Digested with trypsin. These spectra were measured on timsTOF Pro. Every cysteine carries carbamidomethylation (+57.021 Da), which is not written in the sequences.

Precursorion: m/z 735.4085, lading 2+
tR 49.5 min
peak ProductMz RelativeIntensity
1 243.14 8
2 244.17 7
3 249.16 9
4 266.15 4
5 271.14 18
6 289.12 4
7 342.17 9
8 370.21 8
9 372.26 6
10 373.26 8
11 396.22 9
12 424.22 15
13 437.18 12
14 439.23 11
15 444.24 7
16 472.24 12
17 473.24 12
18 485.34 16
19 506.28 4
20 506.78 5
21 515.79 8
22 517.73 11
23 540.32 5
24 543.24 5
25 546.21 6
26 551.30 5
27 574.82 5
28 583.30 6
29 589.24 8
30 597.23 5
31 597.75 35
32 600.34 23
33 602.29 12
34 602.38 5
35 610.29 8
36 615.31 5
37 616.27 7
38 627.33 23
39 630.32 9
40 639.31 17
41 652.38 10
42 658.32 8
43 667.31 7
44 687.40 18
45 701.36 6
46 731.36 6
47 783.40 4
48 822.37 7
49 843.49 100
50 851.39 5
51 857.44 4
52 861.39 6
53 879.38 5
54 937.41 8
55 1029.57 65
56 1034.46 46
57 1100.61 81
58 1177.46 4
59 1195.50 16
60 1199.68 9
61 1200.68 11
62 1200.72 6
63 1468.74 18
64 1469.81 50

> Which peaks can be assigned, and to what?
mz,ion
843.49,y8+
1100.61,y10+
1029.57,y9+
1469.81,precursor+
600.34,y11++
627.33,b6+
271.14,b3+
687.40,y6+
485.34,y4+
424.22,b5-NH3+
1200.68,y11+ isotope
1199.68,y11+
243.14,a3+
610.29,b6-NH3+
370.21,b4+
444.24,internal SDIK
244.17,y2+
667.31,b7-NH3+
372.26,y3+
506.78,y9-NH3++
783.40,b8+
506.28,y9-H2O++

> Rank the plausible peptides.
GNVVAWGVSDIKPK (confidence 99%)

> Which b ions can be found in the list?
b3, b4, b6 and b8.

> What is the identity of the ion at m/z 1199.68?
The ion y11+ accounts for m/z 1199.68: the last 11 residues (VAWGVSDIKPK), charge 1+.

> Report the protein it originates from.
Pentraxin-related protein PTX3-like (A0A8C1QCN2, Cyprinus carpio), residues 433 to 446.

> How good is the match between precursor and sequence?
The theoretical m/z is 735.4092, which gives an error of -0.9 ppm.